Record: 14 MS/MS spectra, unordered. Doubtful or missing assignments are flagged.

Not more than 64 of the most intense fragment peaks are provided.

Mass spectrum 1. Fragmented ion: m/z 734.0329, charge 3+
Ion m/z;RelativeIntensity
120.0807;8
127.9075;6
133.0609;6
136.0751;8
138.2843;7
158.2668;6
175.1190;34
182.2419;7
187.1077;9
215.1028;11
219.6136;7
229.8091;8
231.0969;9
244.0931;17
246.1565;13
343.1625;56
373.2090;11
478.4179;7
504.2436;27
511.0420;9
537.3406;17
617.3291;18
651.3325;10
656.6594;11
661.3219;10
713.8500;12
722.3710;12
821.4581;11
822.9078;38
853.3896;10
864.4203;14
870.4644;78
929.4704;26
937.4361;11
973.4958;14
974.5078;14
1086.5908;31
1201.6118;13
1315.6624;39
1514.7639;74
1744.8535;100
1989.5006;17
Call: VDQLTEAQNDLNNKLEEAR
Probability correct: 0.99
Identified fragments:
- y1, 175.1190
- y2, 246.1565
- y4, 504.2436
- y5, 617.3291
- y6^2+, 373.2090
- y8, 973.4958
- y9, 1086.5908
- y10, 1201.6118
- y11, 1315.6624
- y12^2+, 722.3710
- y13, 1514.7639
- y15, 1744.8535
- y16^2+, 929.4704
- b2, 215.1028
- b3, 343.1625
- y12-NH3^2+, 713.8500
- y15-NH3^2+, 864.4203
- a2, 187.1077
- int. TE, 231.0969
- int. DQ, 244.0931
- y8 M+1, 974.5078

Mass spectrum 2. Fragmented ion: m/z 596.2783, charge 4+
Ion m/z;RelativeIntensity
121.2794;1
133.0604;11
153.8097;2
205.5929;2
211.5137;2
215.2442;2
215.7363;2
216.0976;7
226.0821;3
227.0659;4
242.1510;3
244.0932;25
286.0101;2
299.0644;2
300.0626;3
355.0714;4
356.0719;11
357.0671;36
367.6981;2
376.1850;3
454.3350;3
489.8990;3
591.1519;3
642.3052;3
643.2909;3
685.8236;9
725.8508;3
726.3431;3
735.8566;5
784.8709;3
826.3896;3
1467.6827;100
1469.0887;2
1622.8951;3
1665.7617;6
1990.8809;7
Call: DQLQSQNTPSSEVRPSHDNDK
Probability correct: 0.90
Identified fragments:
- y3, 376.1850
- y11^2+, 642.3052
- y12^2+, 685.8236
- y13, 1467.6827
- y13^3+, 489.8990
- y14^2+, 784.8709
- b2, 244.0932
- y15-NH3, 1665.7617
- b2-H2O, 226.0821
- b2-NH3, 227.0659
- a2, 216.0976
- int. QL, 242.1510

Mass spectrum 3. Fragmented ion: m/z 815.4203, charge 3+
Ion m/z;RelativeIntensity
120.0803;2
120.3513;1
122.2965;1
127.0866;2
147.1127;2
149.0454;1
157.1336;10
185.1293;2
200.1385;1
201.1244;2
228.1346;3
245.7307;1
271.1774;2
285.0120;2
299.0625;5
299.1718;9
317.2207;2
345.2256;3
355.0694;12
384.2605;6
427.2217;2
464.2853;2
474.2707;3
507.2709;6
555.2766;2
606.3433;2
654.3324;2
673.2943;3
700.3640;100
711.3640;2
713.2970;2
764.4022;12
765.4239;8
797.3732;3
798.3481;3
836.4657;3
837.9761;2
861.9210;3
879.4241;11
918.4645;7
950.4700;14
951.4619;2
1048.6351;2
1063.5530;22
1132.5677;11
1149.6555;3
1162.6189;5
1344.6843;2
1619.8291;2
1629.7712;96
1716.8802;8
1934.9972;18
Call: (pyro)-QC(cam)NPTSVPLTDVTLVAPIHGVDK
Probability correct: 0.90
Identified fragments:
- y1, 147.1127
- y7, 765.4239
- y8, 836.4657
- y11, 1149.6555
- y16^2+, 837.9761

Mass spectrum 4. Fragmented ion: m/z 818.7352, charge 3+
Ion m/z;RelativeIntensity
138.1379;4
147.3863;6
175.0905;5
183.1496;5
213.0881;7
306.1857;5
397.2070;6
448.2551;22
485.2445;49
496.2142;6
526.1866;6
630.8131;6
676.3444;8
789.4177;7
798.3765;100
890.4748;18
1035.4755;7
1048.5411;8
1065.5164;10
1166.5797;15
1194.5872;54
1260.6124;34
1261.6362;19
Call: RVGGDPTDPLGEPDGTTINNPGFK
Probability correct: 0.90
Identified fragments:
- y4, 448.2551
- y6, 676.3444
- y7, 789.4177
- y8, 890.4748
- y10, 1048.5411
- y12, 1260.6124
- y12^2+, 630.8131
- b5, 485.2445
- b8, 798.3765
- b11, 1065.5164
- b12, 1194.5872
- a12, 1166.5797
- int. DP, 213.0881
- int. PLGE, 397.2070

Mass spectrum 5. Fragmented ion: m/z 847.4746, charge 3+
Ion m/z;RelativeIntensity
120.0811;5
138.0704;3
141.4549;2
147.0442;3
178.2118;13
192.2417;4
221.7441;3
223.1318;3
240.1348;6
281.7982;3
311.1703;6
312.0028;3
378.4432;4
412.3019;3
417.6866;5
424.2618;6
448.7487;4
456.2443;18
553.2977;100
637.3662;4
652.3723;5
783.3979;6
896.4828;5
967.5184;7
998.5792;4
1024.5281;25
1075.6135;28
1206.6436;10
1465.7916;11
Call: SRPLDDVLAGLSLQPAAALVPPPDK
Probability correct: 0.90
Identified fragments:
- y4, 456.2443
- y5, 553.2977
- y11, 1075.6135
- b7, 783.3979
- b8, 896.4828
- b8^2+, 448.7487
- b9, 967.5184
- b14, 1465.7916
- b12-H2O, 1206.6436
- int. PAA, 240.1348
- int. PAAA, 311.1703

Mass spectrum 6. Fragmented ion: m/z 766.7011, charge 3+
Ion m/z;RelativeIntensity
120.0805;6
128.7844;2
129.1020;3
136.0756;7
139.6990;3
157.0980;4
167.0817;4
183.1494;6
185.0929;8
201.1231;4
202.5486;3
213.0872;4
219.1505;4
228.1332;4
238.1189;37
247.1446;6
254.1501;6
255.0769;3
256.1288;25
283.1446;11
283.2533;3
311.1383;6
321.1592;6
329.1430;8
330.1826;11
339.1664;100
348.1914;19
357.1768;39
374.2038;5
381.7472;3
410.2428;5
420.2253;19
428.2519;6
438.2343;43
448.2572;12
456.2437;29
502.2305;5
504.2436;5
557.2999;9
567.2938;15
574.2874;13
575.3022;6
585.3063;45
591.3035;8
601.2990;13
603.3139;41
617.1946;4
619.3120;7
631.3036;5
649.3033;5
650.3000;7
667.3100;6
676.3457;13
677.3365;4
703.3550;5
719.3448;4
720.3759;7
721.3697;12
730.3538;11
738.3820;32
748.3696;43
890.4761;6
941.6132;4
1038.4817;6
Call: VGGDPTDPLGEPDGTTINNPGFK
Probability correct: 0.90
Identified fragments:
- y4, 448.2572
- y6, 676.3457
- y8, 890.4761
- b2, 157.0980
- b4, 329.1430
- b11, 1038.4817
- b4-H2O, 311.1383
- a2, 129.1020
- Imm-F, 120.0805

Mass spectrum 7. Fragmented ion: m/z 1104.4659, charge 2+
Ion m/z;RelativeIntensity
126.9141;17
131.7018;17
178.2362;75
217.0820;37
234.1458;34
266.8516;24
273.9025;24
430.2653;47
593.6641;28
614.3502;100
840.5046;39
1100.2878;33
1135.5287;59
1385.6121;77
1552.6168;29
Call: SEGDTADFSYGDDFSPSPVSK
Probability correct: 0.90
Identified fragments:
- y2, 234.1458
- y4, 430.2653
- y6, 614.3502
- y11, 1135.5287
- y13, 1385.6121
- b2, 217.0820

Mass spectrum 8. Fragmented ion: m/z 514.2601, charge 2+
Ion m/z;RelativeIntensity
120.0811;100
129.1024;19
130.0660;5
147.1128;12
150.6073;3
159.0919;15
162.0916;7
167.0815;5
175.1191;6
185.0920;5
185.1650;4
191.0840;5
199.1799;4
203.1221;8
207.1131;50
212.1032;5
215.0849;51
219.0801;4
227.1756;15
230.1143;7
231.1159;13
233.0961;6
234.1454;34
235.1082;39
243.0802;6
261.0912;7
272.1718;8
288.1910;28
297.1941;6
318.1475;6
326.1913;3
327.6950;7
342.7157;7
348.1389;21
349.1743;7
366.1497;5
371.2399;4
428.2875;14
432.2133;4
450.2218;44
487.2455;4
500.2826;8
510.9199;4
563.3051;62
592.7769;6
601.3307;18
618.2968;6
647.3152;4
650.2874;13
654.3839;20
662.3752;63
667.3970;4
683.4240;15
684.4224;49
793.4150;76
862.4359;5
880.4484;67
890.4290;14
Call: FSMVITDSK
Probability correct: 0.99
Identified fragments:
- y1, 147.1128
- y2, 234.1454
- y3, 349.1743
- y4, 450.2218
- y5, 563.3051
- y6, 662.3752
- y7, 793.4150
- y8, 880.4484
- b2, 235.1082
- b3, 366.1497
- y1-H2O, 129.1024
- y4-H2O, 432.2133
- y8-H2O, 862.4359
- b3-H2O, 348.1389
- a2, 207.1131
- int. SM-CO, 191.0840
- int. MV-CO, 203.1221
- int. SM, 219.0801
- int. MV, 231.1159
- int. SMV, 318.1475
- Imm-F, 120.0811

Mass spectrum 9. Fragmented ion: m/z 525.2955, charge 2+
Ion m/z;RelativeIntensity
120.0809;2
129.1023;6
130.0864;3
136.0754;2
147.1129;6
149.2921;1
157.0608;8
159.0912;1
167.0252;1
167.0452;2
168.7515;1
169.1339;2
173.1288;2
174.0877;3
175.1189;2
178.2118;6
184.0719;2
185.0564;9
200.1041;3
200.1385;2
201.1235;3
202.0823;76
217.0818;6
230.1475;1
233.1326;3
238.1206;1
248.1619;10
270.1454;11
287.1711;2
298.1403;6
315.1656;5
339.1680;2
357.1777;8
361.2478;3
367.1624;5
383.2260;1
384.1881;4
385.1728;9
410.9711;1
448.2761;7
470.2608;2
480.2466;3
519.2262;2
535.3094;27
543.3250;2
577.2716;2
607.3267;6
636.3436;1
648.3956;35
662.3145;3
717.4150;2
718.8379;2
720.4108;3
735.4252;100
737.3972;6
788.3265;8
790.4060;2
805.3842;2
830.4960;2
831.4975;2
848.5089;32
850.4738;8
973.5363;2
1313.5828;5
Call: SNISISSLTK
Probability correct: 0.99
Identified fragments:
- y1, 147.1129
- y2, 248.1619
- y3, 361.2478
- y4, 448.2761
- y5, 535.3094
- y6, 648.3956
- y7, 735.4252
- y8, 848.5089
- b2, 202.0823
- b3, 315.1656
- y1-H2O, 129.1023
- y1-NH3, 130.0864
- y2-H2O, 230.1475
- y7-H2O, 717.4150
- y8-H2O, 830.4960
- b2-H2O, 184.0719
- b2-NH3, 185.0564
- b3-NH3, 298.1403
- b4-H2O, 384.1881
- b4-NH3, 385.1728
- a2, 174.0877
- a3, 287.1711
- int. IS-CO, 173.1288
- int. IS, 201.1235
- y8-H2O M+1, 831.4975

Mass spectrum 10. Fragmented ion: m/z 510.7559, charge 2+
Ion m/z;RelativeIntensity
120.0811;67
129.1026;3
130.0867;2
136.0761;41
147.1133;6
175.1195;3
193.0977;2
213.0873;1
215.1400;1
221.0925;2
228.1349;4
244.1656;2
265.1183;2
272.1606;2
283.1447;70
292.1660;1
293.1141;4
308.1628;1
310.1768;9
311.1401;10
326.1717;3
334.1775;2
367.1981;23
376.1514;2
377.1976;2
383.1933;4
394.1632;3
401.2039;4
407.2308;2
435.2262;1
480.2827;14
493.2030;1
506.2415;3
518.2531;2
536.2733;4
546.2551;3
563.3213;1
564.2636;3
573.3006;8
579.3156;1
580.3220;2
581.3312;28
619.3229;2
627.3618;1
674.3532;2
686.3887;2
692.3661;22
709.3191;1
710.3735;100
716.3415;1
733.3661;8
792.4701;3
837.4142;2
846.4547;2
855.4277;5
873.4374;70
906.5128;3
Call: FYETLGYK
Probability correct: 0.99
Identified fragments:
- y1, 147.1133
- y2, 310.1768
- y3, 367.1981
- y4, 480.2827
- y5, 581.3312
- y6, 710.3735
- y7, 873.4374
- b2, 311.1401
- y1-H2O, 129.1026
- y1-NH3, 130.0867
- y2-H2O, 292.1660
- y5-H2O, 563.3213
- y6-H2O, 692.3661
- y7-H2O, 855.4277
- a2, 283.1447
- int. GY-CO, 193.0977
- int. TL, 215.1400
- int. GY, 221.0925
- int. YE-CO, 265.1183
- int. TLG, 272.1606
- int. YE, 293.1141
- int. LGY, 334.1775
- int. YET-H2O, 376.1514
- int. YET, 394.1632
- int. ETLG, 401.2039
- int. TLGY, 435.2262
- Imm-F, 120.0811
- Imm-Y, 136.0761

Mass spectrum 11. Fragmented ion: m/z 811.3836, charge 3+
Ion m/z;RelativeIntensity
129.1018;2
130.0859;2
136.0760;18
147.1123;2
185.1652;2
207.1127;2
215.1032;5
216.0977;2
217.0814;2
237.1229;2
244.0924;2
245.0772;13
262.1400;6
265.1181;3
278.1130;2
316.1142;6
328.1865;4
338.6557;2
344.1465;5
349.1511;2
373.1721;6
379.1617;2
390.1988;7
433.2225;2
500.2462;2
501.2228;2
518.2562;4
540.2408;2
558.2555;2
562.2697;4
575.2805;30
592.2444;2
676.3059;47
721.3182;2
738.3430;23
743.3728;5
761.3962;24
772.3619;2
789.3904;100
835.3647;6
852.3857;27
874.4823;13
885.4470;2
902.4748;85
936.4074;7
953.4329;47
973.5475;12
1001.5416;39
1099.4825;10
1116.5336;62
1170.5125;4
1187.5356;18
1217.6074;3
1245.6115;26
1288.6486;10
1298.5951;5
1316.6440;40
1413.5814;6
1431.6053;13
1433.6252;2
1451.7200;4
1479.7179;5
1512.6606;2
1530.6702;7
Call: RFEENILVDEAYTNYGQQDK
Probability correct: 0.99
Identified fragments:
- y1, 147.1123
- y2, 262.1400
- y3, 390.1988
- y4, 518.2562
- y5, 575.2805
- y6, 738.3430
- y7, 852.3857
- y8, 953.4329
- y10, 1187.5356
- y12, 1431.6053
- y13, 1530.6702
- b3, 433.2225
- b5, 676.3059
- b5^2+, 338.6557
- b6, 789.3904
- b7, 902.4748
- b8, 1001.5416
- b10, 1245.6115
- b11, 1316.6440
- b12, 1479.7179
- y1-H2O, 129.1018
- y1-NH3, 130.0859
- y3-NH3, 373.1721
- y4-H2O, 500.2462
- y5-NH3, 558.2555
- y6-NH3, 721.3182
- y7-NH3, 835.3647
- y8-NH3, 936.4074
- y10-NH3, 1170.5125
- y12-H2O, 1413.5814
- y13-H2O, 1512.6606
- b6-NH3, 772.3619
- b7-NH3, 885.4470
- a6, 761.3962
- a7, 874.4823
- a8, 973.5475
- a11, 1288.6486
- a12, 1451.7200
- int. VD, 215.1032
- int. TN, 216.0977
- int. DE-CO, 217.0814
- int. YT-CO, 237.1229
- int. EN, 244.0924
- int. DE, 245.0772
- int. YT, 265.1181
- int. NY, 278.1130
- int. DEA, 316.1142
- int. LVD, 328.1865
- int. VDE, 344.1465
- int. YGQ, 349.1511
- int. YTN, 379.1617
- Imm-Y, 136.0760

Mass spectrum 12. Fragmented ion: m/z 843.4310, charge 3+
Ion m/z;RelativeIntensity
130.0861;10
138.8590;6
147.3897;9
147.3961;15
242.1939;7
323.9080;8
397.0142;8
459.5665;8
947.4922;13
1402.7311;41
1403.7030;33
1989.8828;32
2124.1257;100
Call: TTSDPPTANIKPMAGVAQQSVTASR
Probability correct: 0.60
Next best: something unlisted (0.40)
Identified fragments:
- y9, 947.4922
- y14, 1402.7311
- y21, 2124.1257

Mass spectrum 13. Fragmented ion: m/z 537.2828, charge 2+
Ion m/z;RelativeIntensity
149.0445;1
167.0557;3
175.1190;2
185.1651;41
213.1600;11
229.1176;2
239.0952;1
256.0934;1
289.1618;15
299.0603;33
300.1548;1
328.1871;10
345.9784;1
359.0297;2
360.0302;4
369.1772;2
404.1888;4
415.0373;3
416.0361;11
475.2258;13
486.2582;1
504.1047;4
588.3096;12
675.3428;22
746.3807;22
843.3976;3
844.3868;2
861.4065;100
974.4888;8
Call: VIDASLADGGR
Probability correct: 0.99
Identified fragments:
- y1, 175.1190
- y3, 289.1618
- y4, 404.1888
- y5, 475.2258
- y6, 588.3096
- y7, 675.3428
- y8, 746.3807
- y9, 861.4065
- y10, 974.4888
- b2, 213.1600
- b3, 328.1871
- b5, 486.2582
- y9-H2O, 843.3976
- y9-NH3, 844.3868
- a2, 185.1651
- int. ID, 229.1176
- int. IDA, 300.1548

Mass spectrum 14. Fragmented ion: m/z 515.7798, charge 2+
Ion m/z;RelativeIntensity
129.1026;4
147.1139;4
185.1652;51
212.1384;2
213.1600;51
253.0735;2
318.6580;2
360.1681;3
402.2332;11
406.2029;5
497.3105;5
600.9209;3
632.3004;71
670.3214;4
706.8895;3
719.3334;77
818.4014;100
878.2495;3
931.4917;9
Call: VLVSPEGSSR
Probability correct: 0.99
Identified fragments:
- y4, 406.2029
- y6, 632.3004
- y7, 719.3334
- y7^2+, 360.1681
- y8, 818.4014
- y9, 931.4917
- b2, 213.1600
- a2, 185.1652

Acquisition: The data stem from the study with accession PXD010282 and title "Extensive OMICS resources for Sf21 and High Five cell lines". The study covers Spodoptera frugiperda and Trichoplusia ni. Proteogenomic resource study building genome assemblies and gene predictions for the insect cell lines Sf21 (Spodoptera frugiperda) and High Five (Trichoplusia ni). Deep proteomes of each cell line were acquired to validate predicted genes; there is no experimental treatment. Peptides were produced with trypsin as the protease. Fragments with a clear isotope pattern were recalculated as singly charged ions.